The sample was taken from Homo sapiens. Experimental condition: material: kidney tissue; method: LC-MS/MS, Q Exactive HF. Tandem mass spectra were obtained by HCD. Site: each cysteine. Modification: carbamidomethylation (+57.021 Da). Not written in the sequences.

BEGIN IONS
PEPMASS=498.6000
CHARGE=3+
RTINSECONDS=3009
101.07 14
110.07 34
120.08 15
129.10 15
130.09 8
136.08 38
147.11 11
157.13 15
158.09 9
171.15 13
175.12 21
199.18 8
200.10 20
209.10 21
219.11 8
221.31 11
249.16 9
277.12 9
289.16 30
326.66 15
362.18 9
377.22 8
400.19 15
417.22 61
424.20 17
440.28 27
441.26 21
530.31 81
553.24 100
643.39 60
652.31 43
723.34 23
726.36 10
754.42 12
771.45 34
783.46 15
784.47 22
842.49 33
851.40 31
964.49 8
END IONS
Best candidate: HATNEVAQLIQGGR
Confidence: 0.99
Other possibilities: -
Precursor mass error: +2.4 ppm
Protein: Mitochondrial pyruvate carrier 1 (MPC1, Q9Y5U8)
Observed mass: 1492.778 Da
Order not shown by the fragments: H1-A2, T3-N4
Annotated peaks:
  101.07 imm. Q
  110.07 imm. H
  158.09 y1-NH3
  175.12 y1
  200.10 int AQ
  209.10 b2
  277.12 b5 2+
  289.16 y3
  326.66 b6 2+
  362.18 b7 2+
  400.19 y4-NH3
  417.22 y4
  424.20 b4
  530.31 y5
  553.24 b5
  643.39 y6
  652.31 b6
  723.34 b7
  754.42 y7-NH3
  771.45 y7
  842.49 y8
  851.40 b8
  964.49 b9